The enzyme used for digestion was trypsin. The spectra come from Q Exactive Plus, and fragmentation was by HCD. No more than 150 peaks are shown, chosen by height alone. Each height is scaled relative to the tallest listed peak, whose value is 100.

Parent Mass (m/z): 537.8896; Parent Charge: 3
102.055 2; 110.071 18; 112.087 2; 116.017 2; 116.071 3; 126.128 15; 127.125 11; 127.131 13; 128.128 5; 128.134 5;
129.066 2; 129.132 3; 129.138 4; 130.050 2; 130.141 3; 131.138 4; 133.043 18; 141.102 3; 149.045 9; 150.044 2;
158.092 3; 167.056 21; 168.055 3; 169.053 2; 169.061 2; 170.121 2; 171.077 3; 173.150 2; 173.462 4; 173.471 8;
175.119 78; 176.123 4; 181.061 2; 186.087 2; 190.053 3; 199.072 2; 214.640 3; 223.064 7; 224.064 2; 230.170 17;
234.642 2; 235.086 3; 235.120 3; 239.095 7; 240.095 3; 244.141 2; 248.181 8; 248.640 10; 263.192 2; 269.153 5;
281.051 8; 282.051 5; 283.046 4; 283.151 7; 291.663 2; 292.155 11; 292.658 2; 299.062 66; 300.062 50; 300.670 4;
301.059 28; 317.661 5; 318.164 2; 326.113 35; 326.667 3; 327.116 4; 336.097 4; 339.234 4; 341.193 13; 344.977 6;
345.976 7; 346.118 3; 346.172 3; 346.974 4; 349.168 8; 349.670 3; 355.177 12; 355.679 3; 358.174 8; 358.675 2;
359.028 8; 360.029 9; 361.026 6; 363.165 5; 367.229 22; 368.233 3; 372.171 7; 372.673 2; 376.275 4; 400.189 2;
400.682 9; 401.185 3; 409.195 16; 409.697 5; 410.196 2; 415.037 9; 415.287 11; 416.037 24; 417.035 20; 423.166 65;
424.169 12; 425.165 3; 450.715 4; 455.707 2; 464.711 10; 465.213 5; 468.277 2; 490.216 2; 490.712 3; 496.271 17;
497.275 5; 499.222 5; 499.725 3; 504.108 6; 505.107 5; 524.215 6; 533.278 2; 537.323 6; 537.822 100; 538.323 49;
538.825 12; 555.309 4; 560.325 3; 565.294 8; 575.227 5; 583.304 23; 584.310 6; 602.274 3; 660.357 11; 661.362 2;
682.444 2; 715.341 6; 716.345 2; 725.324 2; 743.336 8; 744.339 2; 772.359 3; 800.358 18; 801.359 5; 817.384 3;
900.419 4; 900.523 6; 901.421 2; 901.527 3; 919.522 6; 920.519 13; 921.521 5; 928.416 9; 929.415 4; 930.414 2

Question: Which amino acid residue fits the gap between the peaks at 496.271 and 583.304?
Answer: The gap amounts to 87.033; the matching residue is serine (S) at residue mass 87.032.

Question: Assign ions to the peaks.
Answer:
imm. E 102.055
imm. H 110.071
imm. R-NH3 112.087
reporter 126.128
reporter 127.125
reporter 127.131
reporter 128.128
reporter 128.134
reporter 129.132
reporter 129.138
reporter 130.141
reporter 131.138
imm. C(cam) 133.043
y1-NH3 158.092
y1 175.119
y1 isotope 176.123
int. GQ 186.087
tag ion 230.170
b2^2+ 248.640
b3-H2O^2+ 283.151
b3^2+ 292.155
b3^2+ isotope 292.658
y2 326.113
y2 isotope 327.116
a1 339.234
int. C(+57.02)GQ 346.118
b4-H2O^2+ 363.165
b1 367.229
b1 isotope 368.233
b4^2+ 372.171
b4^2+ isotope 372.673
b5^2+ 400.682
b5^2+ isotope 401.185
y3 423.166
y3 isotope 424.169
b6-H2O^2+ 455.707
b6^2+ 464.711
b6^2+ isotope 465.213
a2 468.277
b2 496.271
b2 isotope 497.275
y4 524.215
a3 555.309
b3-H2O 565.294
b3 583.304
b3 isotope 584.310
a4 715.341
a4 isotope 716.345
b4-H2O 725.324
b4 743.336
b4 isotope 744.339
a5 772.359
b5 800.358
b5 isotope 801.359
a6 900.419
a6 isotope 901.421
b6 928.416
b6 isotope 929.415
b6 2nd isotope 930.414

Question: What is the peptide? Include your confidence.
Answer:
- (+229.16)-HESC(+57.02)GQC(+57.02)TPC(+47.98)R	90%

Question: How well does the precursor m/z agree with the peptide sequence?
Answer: The m/z calculates to 537.8886, so the error is +1.9 ppm.

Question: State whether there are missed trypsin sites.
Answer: None present.